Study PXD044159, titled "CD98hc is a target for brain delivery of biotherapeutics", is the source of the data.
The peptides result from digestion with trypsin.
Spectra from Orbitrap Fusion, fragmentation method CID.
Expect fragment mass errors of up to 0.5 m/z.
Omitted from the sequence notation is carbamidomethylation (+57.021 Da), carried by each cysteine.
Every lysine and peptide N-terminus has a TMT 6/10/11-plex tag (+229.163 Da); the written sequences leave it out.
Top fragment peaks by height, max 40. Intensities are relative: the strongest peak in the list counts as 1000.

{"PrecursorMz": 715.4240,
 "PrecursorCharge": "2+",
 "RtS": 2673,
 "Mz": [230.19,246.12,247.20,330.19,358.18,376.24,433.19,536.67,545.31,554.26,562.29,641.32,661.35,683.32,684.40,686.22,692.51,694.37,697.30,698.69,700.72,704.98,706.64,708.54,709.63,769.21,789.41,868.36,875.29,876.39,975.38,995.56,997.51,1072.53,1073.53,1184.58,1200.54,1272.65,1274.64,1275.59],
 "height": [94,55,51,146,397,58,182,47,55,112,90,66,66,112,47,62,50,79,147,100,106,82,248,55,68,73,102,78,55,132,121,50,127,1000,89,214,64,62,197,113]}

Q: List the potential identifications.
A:
1. QPVSGAVEGK | high, 99%

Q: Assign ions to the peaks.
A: 1072.53 (y9) | 358.18 (b1) | 706.64 (prec-H2O++) | 433.19 (y2) | 330.19 (a1) | 876.39 (y7) | 997.51 (b8) | 975.38 (y8) | 554.26 (b3) | 789.41 (y6) | 562.29 (y3) | 1073.53 (y9 isotope) | 868.36 (b7) | 641.32 (b4) | 661.35 (y4) | 376.24 (y1) | 545.31 (y3-NH3) | 536.67 (y9++)